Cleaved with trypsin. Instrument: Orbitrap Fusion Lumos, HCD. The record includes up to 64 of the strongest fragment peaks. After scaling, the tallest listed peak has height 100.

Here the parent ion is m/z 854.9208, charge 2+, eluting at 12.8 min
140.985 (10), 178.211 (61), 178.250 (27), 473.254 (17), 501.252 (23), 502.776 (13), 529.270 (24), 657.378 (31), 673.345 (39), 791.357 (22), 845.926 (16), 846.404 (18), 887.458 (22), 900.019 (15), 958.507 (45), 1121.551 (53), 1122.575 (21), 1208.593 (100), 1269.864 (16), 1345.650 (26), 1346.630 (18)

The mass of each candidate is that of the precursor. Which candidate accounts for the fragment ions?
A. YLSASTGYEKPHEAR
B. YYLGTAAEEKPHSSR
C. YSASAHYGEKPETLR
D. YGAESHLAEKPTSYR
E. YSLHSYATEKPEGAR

Best fit: E
Count the b and y ions that match: 1 for A, 0 for B, 0 for C, 0 for D and 8 for E.

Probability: 99%
Annotation: 529.270 [y_5]; 657.378 [y_6]; 887.458 [y_8]; 958.507 [y_9]; 1121.551 [y_10]; 1208.593 [y_11]; 1345.650 [y_12]; 501.252 [b_4]; 473.254 [a_4]; 845.926 [p-H2O++]; 846.404 [p-NH3++]